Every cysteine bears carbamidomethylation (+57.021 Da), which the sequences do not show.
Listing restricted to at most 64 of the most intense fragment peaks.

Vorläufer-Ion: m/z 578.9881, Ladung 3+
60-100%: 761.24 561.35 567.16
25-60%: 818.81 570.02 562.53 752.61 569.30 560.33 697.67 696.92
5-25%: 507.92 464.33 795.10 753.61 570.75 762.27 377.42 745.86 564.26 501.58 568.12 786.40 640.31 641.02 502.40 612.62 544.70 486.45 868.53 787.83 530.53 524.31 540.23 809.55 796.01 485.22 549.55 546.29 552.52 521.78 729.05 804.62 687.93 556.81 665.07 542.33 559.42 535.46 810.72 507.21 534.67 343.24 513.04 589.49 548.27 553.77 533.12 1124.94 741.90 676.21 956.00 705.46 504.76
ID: VDQLRPGTN[Deamidated]GHTLVVK, probability 85%
Elemental formula: C75H127N23O24
Monoisotopic mass: 1733.9424 Da
Error: +0.0 ppm
Bonds covered: 10 of 15
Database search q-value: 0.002
Protein's organism: Selaginella moellendorffii
Neutral mass: 1733.942 Da
Order taken from the database: R5-G7, G10-H11, T12-V14
What each peak is: 343.24 b(3), 377.42 y(7)²⁺, 485.22 y(9)²⁺, 504.76 y(10)-H2O²⁺, 507.92 y(14)³⁺, 530.53 b(15)³⁺, 542.33 y(5)-NH3, 546.29 y(15)³⁺, 559.42 y(5), 640.31 y(12)²⁺, 696.92 y(13)²⁺, 745.86 b(14)²⁺, 761.24 y(14)²⁺, 795.10 b(15)²⁺, 809.55 y(15)-H2O²⁺, 818.81 y(15)²⁺, 868.53 y(8)

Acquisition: The specimen is from Selaginella moellendorffii. Sample conditions: run type: fraction series; material: green tissue; extract: native protein extract, size exclusion chromatography; fraction: SEC fraction 33. Cleaved with trypsin. Acquisition instrument: Orbitrap Fusion Lumos. Fragment masses are of low resolution, good to about 0.5 m/z.